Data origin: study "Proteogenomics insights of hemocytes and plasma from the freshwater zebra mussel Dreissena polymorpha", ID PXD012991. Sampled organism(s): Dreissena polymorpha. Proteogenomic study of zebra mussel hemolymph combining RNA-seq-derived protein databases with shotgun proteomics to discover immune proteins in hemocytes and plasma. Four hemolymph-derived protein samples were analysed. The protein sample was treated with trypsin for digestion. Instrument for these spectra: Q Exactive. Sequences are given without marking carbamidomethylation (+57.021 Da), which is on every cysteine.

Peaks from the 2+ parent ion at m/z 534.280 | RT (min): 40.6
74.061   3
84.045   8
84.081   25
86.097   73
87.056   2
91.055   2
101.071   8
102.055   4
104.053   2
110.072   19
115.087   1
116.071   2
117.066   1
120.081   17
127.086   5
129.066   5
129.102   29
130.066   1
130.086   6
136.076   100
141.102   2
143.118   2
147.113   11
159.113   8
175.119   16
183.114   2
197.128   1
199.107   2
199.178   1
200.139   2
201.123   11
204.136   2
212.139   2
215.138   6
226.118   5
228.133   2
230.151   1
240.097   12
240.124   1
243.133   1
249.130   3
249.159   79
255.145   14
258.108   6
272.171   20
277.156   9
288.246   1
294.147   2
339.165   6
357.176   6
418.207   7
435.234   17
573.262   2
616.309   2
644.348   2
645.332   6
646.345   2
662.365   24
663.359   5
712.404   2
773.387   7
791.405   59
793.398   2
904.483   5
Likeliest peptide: YIEQVYPR (firm)
Modified residues: none
Formula: C50H74N12O14
Share of listed intensity explained: 72%
Backbone bonds with an ion: 6 of 7
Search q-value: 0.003
Protein match: NADH dehydrogenase [ubiquinone] 1 beta subcomplex subunit 6 (DPMN_089876, A0A9D4QYL7)
Residues the ladder does not order: Q4-V5
What each peak is: imm E-H2O (84.05) | imm L/I (86.10) | imm Q (101.07) | imm E (102.06) | imm Y (136.08) | y(1) (175.12) | int(QV-CO) (200.14) | int(IE-CO) (215.14) | int(QV) (228.13) | int(EQ-H2O) (240.10) | int(IE) (243.13) | a(2) (249.16) | y(2)-NH3 (255.15) | int(EQ) (258.11) | y(2) (272.17) | b(2) (277.16) | int(EQV-H2O) (339.17) | int(EQV) (357.18) | y(3)-NH3 (418.21) | y(3) (435.23) | y(5)-NH3 (645.33) | y(5) (662.37) | y(6)-H2O (773.39) | y(6) (791.41) | y(7) (904.48)